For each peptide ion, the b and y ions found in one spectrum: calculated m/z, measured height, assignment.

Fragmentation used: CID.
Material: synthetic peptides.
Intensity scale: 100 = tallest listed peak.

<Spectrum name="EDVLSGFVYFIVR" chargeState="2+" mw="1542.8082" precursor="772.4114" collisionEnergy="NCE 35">
<peak_mz>245.077 274.187 344.145 387.271 398.739 457.229 472.274 500.784 534.340 544.261 600.842 601.283 650.377 697.403 707.890 748.351 796.472 847.420 943.540 1000.561 1010.483 1087.594 1157.551 1200.678 1270.635 1299.746 1369.704 1414.773</peak_mz>
<intensity>3.7 8.6 21.0 13.6 2.5 14.8 3.7 3.7 21.0 22.2 9.9 14.8 11.1 59.3 19.8 23.5 35.8 12.3 27.1 100.0 11.1 82.7 8.6 34.6 7.4 3.7 7.4 4.9</intensity>
<ann>"b2" "y2" "b3" "y3" "y6++" "b4" "y7++" "y8++" "y4" "b5" "y10++" "b6" "y11++" "y5" "y12++" "b7" "y6" "b8" "y7" "y8" "b9" "y9" "b10" "y10" "b11" "y11" "b12" "y12"</ann>
</Spectrum>

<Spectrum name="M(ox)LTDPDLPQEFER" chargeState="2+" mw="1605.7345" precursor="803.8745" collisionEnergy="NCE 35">
<peak_mz>261.127 304.162 362.174 451.230 477.201 565.777 574.254 580.273 623.291 673.815 689.281 708.331 730.357 899.418 918.468 1027.476 1033.495 1130.548 1156.519 1245.575 1303.588 1346.622 1432.630</peak_mz>
<intensity>10.0 3.0 7.0 12.0 34.0 5.0 2.0 5.0 3.0 8.0 11.0 3.0 3.0 2.0 21.0 3.0 4.0 100.0 7.0 27.0 4.0 28.0 6.0</intensity>
<ann>"b2" "y2" "b3" "y3" "b4" "y9++" "b5" "y4" "y10++" "y11++" "b6" "y5" "y12++" "b8" "y7" "b9" "y8" "y9" "b10" "y10" "b11" "y11" "b12"</ann>
</Spectrum>

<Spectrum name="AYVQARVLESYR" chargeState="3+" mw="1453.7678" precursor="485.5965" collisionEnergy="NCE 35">
<peak_mz>235.108 334.176 345.190 394.724 425.214 451.266 462.235 497.277 515.788 554.257 561.307 610.841 667.341 689.373 692.373 766.409 788.441</peak_mz>
<intensity>13.0 5.0 5.0 3.0 5.0 7.0 6.0 11.0 1.0 10.0 20.0 100.0 3.0 1.0 3.0 2.0 3.0</intensity>
<ann>"b2" "b3" "b6++" "b7++" "y3" "b8++" "b4" "y8++" "b9++" "y4" "y9++" "y10++" "y5" "b6" "y11++" "y6" "b7"</ann>
</Spectrum>

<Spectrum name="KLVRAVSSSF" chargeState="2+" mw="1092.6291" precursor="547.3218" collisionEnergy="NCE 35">
<peak_mz>166.086 242.186 253.118 334.234 340.150 341.255 377.750 421.266 427.182 464.782 483.274 497.356 526.251 568.393 597.288 667.461 753.389 754.493 841.525 852.457 928.557 965.541</peak_mz>
<intensity>14.8 3.7 29.6 1.9 9.3 3.7 9.3 18.5 11.1 100.0 11.1 14.8 13.0 5.6 3.7 50.0 11.1 22.2 18.5 37.0 16.7 40.7</intensity>
<ann>"y1" "b2" "y2" "b6++" "y3" "b3" "b7++" "b8++" "y4" "b9++" "y9++" "b4" "y5" "b5" "y6" "b6" "y7" "b7" "b8" "y8" "b9" "y9"</ann>
</Spectrum>

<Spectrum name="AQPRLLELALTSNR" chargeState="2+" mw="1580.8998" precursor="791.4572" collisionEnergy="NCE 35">
<peak_mz>289.162 376.194 387.727 452.248 453.257 461.279 477.242 496.798 508.790 565.332 566.341 590.326 603.864 643.383 661.363 679.425 691.909 755.939 774.447 808.468 903.489 921.552 992.589 1016.573 1105.673 1129.658 1206.720 1293.753 1407.795</peak_mz>
<intensity>3.0 4.0 2.0 3.0 14.0 5.0 11.0 3.0 1.0 1.0 6.0 14.0 5.0 3.0 26.0 14.0 70.0 7.0 100.0 57.0 28.0 19.0 31.0 31.0 34.0 41.0 12.0 5.0 18.0</intensity>
<ann>"y2" "y3" "y7++" "y8++" "b4" "b8++" "y4" "b9++" "y9++" "y10++" "b5" "y5" "b11++" "y11++" "y6" "b6" "y12++" "y13++" "y7" "b7" "y8" "b8" "b9" "y9" "b10" "y10" "b11" "b12" "b13"</ann>
</Spectrum>